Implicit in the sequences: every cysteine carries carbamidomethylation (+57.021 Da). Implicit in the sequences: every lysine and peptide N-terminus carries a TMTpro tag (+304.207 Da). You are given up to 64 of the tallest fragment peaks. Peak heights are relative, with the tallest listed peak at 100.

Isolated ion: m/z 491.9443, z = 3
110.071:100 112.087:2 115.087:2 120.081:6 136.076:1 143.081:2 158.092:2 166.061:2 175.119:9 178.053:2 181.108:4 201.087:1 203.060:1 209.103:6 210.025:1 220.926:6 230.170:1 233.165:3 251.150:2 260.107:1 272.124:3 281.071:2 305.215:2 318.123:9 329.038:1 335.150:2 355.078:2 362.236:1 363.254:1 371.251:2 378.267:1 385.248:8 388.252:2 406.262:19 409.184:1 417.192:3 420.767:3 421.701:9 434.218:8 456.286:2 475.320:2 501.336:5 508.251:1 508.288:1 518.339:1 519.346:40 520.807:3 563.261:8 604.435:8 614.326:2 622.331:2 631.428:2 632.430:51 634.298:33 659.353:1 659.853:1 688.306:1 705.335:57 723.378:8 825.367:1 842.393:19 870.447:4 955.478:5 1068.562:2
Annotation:
mz,ion
110.071,imm H
112.087,imm R-NH3
115.087,internal AA-CO
143.081,internal AA
158.092,y1-NH3
175.119,y1
181.108,internal HA-CO
201.087,internal AE
209.103,internal HA
251.150,internal LH
260.107,internal VC
272.124,internal AAE
305.215,tag ion
318.123,y2-NH3
335.150,y2
378.267,a1
385.248,b4++
406.262,b1
409.184,internal HAAE
417.192,y3-NH3
420.767,b5++
421.701,y7++
434.218,y3
456.286,b6++
501.336,b2-H2O
519.346,b2
520.807,b7++
563.261,y4
604.435,a3
632.430,b3
634.298,y5
688.306,y6-NH3
705.335,y6
825.367,y7-NH3
842.393,y7
955.478,y8
1068.562,y9
Shortlist: {"TLLHAAEVCR": "99%"}
Modified residues: only the fixed ones | Molecular formula: C57[13C]7H109N17[15N]2O18S | Mass error: +1.1 ppm | Matched intensity: 88% | Backbone bonds with an ion: 9 of 9 | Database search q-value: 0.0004 | Source protein: F-box only protein 41 (Fbxo41, Q6NS60) | Organism: Mus musculus | Precursor neutral mass: 1472.811 Da | Order not fixed by the main ion series: none

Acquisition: The study's record names Acyrthosiphon pisum and Mus musculus. The study introduces SDC-ACE, an enrichment method for S-palmitoylated peptides based on their co-precipitation with sodium deoxycholate under acidic conditions. It is applied to mouse brain, to six mouse tissues compared by TMTpro labelling, and to brains of diabetic db/db mice versus wild type. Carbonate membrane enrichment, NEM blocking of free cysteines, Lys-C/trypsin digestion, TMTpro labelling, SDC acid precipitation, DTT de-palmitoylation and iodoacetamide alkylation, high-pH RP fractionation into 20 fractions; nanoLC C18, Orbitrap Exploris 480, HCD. Sample details: material: tissue membrane protein fraction (pooled TMT mix of six tissues); tmt channels: kidney, heart, brain, liver, brown adipose tissue, white adipose tissue (2 replicates each), tissue mixture; extract: SDC-ACE enriched de-palmitoylated peptides; method: TMTpro labelling, high pH RP fractionation, Orbitrap Exploris 480, HCD; fraction: high pH fraction 04. Protein digestion was performed with trypsin. The fragments were produced by HCD.